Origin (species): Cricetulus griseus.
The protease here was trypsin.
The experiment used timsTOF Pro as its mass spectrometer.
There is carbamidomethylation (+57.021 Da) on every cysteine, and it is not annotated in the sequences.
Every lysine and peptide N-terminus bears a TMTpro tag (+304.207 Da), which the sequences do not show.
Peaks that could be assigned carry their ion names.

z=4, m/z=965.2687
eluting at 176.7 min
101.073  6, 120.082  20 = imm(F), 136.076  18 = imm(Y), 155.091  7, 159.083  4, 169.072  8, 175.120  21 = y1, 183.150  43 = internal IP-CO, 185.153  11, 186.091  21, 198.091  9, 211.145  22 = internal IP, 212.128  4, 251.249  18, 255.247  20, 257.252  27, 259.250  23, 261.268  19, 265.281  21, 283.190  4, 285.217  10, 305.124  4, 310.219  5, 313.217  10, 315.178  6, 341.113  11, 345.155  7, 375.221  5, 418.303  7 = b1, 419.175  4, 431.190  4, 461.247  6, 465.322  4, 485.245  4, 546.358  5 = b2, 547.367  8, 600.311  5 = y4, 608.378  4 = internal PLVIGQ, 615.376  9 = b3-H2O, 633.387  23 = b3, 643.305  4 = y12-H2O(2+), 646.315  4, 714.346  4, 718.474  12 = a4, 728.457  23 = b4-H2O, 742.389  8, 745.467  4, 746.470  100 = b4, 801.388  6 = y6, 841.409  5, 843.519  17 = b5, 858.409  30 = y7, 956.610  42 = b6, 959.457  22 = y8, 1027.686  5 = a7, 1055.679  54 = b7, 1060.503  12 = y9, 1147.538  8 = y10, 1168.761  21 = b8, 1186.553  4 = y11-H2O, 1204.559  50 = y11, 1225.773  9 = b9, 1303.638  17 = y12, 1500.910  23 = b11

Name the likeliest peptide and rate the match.
IQSIPLVIGQFLEAVDQNTAIVGSTTGSNYYVR
Assignment confidence: near certain, 99%

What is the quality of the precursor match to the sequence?
Error -2.0 ppm vs. calculated m/z 965.2707.

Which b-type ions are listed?
b1, b2, b3, b4, b5, b6, b7, b8, b9 and b11.